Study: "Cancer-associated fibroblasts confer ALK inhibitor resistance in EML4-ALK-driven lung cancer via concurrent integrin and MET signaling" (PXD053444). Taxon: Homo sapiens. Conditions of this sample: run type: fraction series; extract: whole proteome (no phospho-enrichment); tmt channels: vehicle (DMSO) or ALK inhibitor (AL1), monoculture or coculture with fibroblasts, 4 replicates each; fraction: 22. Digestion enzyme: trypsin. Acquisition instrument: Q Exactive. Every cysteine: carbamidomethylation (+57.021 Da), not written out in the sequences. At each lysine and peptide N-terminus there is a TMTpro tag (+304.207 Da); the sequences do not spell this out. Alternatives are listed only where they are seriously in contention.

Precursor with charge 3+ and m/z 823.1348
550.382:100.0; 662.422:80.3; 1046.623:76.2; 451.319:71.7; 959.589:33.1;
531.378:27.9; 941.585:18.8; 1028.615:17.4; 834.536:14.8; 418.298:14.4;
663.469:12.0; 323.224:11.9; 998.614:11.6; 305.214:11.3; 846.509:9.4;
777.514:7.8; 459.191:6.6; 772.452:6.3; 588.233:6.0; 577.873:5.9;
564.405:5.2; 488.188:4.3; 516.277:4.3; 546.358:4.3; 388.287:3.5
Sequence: ILMPSLSPTMEEGNIVK
P(correct): 99%
Mass error: +4.2 ppm
Share of listed intensity explained: 90%
Backbone bonds with an ion: 11 of 16
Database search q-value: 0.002
Taxon: Homo sapiens
Stretches of unproven order: P4-S5, P8-E12
Peak identities: [(305.214, "whole tag"), (418.298, "b(1)"), (451.319, "y(1)"), (459.191, "internal-PTME"), (531.378, "b(2)"), (550.382, "y(2)"), (588.233, "internal-PTMEE"), (662.422, "b(3)"), (663.469, "y(3)"), (777.514, "y(4)"), (834.536, "y(5)"), (846.509, "b(5)"), (941.585, "b(6)-H2O"), (959.589, "b(6)"), (1028.615, "b(7)-H2O"), (1046.623, "b(7)")]